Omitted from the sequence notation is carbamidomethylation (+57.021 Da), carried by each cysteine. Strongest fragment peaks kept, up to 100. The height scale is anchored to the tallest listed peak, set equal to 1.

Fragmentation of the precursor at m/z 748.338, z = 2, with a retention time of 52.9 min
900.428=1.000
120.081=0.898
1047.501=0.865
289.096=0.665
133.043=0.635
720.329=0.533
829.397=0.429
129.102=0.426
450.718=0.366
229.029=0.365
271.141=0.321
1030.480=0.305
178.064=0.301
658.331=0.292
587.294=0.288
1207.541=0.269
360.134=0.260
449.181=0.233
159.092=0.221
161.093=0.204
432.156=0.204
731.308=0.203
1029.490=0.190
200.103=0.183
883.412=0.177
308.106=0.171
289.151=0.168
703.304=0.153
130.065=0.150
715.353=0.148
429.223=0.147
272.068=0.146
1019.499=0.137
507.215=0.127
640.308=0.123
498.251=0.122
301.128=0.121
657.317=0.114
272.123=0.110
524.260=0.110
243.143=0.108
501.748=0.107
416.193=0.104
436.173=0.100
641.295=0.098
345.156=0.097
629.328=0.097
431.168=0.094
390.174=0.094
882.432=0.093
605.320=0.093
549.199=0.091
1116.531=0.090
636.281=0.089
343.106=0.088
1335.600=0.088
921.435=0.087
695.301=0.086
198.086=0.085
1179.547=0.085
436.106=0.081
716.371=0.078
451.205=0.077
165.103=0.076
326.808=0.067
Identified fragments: 161.093 [y2]; 289.151 [y3]; 449.181 [y4]; 243.143 [b2]; 429.223 [b3]; 587.294 [b5]; 658.331 [b6]; 715.353 [b7]; 829.397 [b8]; 900.428 [b9]; 450.718 [b9++]; 1047.501 [b10]; 524.260 [b10++]; 1207.541 [b11]; 1335.600 [b12]; 271.141 [y3-H2O]; 272.123 [y3-NH3]; 431.168 [y4-H2O]; 432.156 [y4-NH3]; 498.251 [b4-H2O]; 641.295 [b6-NH3]; 882.432 [b9-H2O]; 883.412 [b9-NH3]; 1029.490 [b10-H2O]; 1030.480 [b10-NH3]; 695.301 [b13-NH3++]; 1019.499 [a10]; 200.103 [internal QA]; 289.096 [internal CQ]; 301.128 [internal NW]; 308.106 [internal FC]; 345.156 [internal WSA]; 360.134 [internal CQA]; 390.174 [internal GNAF]; 416.193 [internal WSAA]; 120.081 [imm F]; 133.043 [imm C(cam)]; 159.092 [imm W]
Putative peptide: KNWSAAGNAFCQAA - confident, 99%
Modifications: only the fixed ones; Formula: C64H94N20O20S; Theoretical neutral mass: 1494.6674 Da; Matched intensity: 71%; Cleavages seen: 10 of 13; Precursor neutral mass: 1494.661 Da

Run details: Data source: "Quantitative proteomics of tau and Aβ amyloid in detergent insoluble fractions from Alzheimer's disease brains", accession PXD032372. Organism: Homo sapiens. The sample: material: frontal cortex; clinical group: Alzheimer's disease. Peptides were generated by digestion with Lys-N. Tandem mass spectra were obtained on Orbitrap Eclipse by means of HCD fragmentation.